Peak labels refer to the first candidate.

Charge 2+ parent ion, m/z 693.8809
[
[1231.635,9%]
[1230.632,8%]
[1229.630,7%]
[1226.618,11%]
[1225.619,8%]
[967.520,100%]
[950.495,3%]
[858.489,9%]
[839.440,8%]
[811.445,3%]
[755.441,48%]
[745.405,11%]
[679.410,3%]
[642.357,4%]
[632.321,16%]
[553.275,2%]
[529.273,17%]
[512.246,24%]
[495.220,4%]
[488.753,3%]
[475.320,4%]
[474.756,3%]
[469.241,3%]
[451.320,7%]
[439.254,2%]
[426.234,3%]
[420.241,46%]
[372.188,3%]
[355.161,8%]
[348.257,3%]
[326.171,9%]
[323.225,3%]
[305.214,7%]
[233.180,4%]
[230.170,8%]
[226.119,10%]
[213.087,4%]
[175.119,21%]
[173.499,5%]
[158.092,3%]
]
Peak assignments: 175.119 y1, 529.273 y4, 642.357 y5, 755.441 y6, 967.520 y8, 420.241 b1, 632.321 b3, 745.405 b4, 858.489 b5, 158.092 y1-NH3, 512.246 y4-NH3, 950.495 y8-NH3, 213.087 internal PD, 226.119 internal PQ, 326.171 internal PDL, 355.161 internal PQE, 439.254 internal PDLL, 305.214 intact tag
Candidate peptides:
1. [+304.2071]-DPDLLPQER, probability 99%
Modifications: a TMTpro tag on the N-terminus; Monoisotopic mass: 1385.7475 Da; Precursor error: -0.2 ppm; Intensity explained: 75%; Bonds covered: 5 of 8; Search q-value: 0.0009; Residues the ladder does not order: P2-D3, P6-E8

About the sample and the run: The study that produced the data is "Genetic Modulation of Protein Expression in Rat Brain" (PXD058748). Sample source (organism): Rattus norvegicus. Recorded for this sample: material: whole brain. The peptides result from digestion with trypsin. Mass spectrometer Orbitrap Fusion, fragmentation HCD.